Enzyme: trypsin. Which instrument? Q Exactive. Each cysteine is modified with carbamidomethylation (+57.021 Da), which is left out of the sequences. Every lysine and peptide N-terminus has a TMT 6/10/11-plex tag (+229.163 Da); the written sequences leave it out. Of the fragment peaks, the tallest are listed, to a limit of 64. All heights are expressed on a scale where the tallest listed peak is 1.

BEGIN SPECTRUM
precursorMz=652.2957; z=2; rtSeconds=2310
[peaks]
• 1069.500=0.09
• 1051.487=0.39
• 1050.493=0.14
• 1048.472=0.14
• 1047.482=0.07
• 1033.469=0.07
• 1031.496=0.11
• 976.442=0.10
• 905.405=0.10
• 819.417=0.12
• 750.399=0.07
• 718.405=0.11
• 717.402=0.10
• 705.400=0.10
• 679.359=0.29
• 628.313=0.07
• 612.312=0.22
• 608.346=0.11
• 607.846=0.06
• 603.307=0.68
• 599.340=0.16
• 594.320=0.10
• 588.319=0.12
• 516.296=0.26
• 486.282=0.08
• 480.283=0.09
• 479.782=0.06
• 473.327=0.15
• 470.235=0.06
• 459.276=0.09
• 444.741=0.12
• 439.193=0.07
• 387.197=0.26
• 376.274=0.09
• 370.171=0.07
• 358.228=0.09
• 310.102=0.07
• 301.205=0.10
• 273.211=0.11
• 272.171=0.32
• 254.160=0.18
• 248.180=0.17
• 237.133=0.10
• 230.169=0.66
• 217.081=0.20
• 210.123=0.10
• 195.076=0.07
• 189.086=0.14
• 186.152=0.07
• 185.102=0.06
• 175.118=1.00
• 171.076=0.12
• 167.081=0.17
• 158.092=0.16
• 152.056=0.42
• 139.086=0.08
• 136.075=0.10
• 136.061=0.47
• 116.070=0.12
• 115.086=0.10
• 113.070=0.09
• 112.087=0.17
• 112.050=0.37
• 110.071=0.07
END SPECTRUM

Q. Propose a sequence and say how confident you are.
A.
- AGTGYAS(ph)PDR | 99%

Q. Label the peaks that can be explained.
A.
175.118	y1 +R
387.197	y3 +PD
301.205	b1 +A
358.228	b2 +G
459.276	b3 +T
516.296	b4 +G
679.359	b5 +Y
750.399	b6 +A
158.092	y1-17
370.171	y3-17
905.405	y9-98
819.417	b7-98
1031.496	b9-98
273.211	a1
603.307	precursor-98^2
112.087	imm R-17
136.075	imm Y
230.169	tag ion

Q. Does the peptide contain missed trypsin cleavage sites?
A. The peptide contains none.